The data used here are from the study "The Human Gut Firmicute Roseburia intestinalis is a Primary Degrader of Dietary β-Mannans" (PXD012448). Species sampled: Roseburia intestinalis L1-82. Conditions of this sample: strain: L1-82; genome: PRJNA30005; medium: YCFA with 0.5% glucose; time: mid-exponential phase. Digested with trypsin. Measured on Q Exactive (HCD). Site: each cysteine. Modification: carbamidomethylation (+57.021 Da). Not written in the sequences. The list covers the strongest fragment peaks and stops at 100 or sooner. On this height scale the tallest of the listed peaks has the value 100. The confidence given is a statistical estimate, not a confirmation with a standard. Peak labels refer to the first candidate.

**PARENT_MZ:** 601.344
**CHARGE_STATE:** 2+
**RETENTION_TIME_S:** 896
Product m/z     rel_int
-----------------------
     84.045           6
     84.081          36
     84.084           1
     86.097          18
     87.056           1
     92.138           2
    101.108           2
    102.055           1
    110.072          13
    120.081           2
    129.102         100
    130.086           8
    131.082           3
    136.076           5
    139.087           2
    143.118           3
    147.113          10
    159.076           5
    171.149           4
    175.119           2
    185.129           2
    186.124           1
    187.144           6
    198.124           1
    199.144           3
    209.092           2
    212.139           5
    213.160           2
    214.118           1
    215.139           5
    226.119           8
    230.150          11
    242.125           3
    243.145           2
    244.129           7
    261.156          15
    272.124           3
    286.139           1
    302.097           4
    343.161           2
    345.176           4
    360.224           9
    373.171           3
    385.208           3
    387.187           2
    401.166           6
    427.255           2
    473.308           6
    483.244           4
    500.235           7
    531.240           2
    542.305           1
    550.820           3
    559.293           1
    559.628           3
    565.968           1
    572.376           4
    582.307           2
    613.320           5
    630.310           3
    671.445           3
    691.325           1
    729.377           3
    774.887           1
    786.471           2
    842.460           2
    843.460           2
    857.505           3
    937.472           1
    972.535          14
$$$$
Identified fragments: Imm-K-NH3 84.081 | Imm-L/I 86.097 | Imm-N 87.056 | Imm-K 101.108 | y_1-H2O 129.102 | y_1-NH3 130.086 | y_1 147.113 | b_2-H2O 212.139 | b_2 230.150 | y_2-H2O 243.145 | y_2-NH3 244.129 | y_2 261.156 | int(ADV) 286.139 | int(DAD) 302.097 | b_3 345.176 | y_3 360.224 | int(ADVV) 385.208 | int(DADV) 401.166 | int(DVVI) 427.255 | y_4 473.308 | b_5 531.240 | y_10-NH3 2+ 542.305 | y_10 2+ 550.820 | y_5 572.376 | b_6 630.310 | y_6 671.445 | b_7 729.377 | y_7 786.471 | b_8 842.460 | b_8 isotope 843.460 | y_8 857.505 | y_9 972.535
Call: TKDADVVIVNK
Assignment confidence: confident
Calculated mass: 1200.6714 Da
Explained intensity: 71%
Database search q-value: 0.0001
Source protein: 2-hydroxyacid dehydrogenase (RIL182_03863, A0AAQ2UFW5)
Location: 41-51
Protein's organism: Roseburia intestinalis
Neutral mass: 1200.673 Da